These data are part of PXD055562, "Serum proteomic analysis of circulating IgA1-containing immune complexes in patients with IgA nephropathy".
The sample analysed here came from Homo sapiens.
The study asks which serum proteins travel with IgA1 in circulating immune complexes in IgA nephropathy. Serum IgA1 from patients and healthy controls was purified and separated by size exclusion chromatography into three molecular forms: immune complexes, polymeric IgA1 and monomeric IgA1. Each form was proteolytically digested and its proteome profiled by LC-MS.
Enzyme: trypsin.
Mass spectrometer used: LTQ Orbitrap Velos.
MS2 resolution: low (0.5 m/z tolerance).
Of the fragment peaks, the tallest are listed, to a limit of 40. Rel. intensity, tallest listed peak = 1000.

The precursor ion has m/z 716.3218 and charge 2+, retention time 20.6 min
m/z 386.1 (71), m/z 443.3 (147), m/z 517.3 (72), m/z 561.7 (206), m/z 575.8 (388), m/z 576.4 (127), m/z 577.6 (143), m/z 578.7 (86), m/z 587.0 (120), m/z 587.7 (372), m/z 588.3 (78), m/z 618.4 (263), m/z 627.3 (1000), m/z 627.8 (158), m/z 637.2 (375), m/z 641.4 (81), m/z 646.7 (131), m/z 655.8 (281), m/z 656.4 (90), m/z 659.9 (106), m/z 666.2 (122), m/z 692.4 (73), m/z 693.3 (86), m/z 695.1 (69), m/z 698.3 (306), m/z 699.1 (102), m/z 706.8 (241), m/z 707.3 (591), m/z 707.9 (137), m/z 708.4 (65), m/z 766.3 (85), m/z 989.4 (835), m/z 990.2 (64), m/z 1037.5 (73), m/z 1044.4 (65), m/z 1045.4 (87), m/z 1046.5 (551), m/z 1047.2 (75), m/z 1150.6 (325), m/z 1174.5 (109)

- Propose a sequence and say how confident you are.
  SAVQGPPERDLCGC
Est. probability: 99%

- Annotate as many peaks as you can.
  b4+ at 386.1 | b5+ at 443.3 | b11++ at 575.8 | y11++ at 587.7 | b12++ at 627.3 | y12++ or b7+ at 637.2 | y6+ at 666.2 | p-H2O++ at 707.3 | b8+ at 766.3 | y9+ at 989.4 | y9+ 13C at 990.2 | b10+ at 1037.5 | y10+ at 1046.5 | b11+ at 1150.6 | y11+ at 1174.5

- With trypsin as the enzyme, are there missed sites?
  Uncut after R9; total 1.

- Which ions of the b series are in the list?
  b4, b5, b8, b10, b11 and b12.